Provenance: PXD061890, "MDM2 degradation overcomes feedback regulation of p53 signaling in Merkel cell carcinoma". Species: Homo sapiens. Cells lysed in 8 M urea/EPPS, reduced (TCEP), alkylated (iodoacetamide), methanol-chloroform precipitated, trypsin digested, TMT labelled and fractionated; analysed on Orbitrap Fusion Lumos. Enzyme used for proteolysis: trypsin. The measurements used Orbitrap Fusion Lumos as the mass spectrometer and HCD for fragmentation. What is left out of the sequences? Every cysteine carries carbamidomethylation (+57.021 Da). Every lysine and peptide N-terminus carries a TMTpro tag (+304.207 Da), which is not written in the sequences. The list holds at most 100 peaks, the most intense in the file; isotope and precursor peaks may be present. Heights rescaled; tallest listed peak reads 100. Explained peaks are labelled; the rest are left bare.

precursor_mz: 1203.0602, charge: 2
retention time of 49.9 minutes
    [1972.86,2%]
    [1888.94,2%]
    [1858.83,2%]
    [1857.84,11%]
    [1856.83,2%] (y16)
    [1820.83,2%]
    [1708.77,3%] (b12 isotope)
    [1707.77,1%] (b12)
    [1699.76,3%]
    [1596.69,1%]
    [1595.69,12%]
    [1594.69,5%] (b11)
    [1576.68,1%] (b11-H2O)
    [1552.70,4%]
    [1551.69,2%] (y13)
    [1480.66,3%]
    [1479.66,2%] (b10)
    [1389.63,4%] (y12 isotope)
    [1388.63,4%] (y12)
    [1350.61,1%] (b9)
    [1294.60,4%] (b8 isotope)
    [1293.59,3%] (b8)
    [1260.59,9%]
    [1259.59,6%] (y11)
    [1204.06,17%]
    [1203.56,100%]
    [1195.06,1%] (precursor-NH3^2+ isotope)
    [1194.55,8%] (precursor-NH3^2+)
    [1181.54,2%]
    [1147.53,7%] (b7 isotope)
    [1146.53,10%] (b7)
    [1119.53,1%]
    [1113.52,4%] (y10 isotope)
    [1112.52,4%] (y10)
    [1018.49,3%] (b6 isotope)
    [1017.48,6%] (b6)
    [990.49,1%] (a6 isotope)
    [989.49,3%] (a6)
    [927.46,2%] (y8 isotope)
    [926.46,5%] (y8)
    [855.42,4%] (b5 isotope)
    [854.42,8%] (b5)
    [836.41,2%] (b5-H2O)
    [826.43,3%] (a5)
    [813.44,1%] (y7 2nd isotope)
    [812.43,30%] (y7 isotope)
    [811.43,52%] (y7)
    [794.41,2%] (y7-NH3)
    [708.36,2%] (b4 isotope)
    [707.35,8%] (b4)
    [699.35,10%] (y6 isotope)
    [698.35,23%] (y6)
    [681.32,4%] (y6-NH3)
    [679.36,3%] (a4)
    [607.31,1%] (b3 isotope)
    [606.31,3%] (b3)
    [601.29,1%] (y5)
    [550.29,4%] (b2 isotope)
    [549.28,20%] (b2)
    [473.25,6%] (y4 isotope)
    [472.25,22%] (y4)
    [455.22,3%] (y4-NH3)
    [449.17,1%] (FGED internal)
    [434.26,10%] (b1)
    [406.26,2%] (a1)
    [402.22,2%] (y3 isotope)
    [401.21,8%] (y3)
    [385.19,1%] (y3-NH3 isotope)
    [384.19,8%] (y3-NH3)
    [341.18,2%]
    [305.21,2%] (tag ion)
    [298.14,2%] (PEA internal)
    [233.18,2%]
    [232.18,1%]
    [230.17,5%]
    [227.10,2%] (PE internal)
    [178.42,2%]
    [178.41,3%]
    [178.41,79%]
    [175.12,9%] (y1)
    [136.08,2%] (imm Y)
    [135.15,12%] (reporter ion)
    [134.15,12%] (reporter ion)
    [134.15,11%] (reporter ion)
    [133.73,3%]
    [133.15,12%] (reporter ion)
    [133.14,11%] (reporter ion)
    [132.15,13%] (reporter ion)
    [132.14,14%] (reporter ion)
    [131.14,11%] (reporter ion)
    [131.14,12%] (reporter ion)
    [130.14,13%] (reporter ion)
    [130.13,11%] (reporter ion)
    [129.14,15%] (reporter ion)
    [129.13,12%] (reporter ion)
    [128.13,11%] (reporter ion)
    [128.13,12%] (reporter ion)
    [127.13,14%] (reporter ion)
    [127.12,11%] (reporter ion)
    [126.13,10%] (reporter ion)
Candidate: EDGTFYEFGEDIPEAPER, very strong
Formula: C101[13C]7H154N22[15N]2O38 | Theoretical neutral mass: 2404.1031 Da | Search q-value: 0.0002 | Protein match: Asparagine--tRNA ligase, cytoplasmic (NARS1, O43776) | Protein positions: 408-425 | Observed mass: 2404.106 Da | Order taken from the database: P16-E17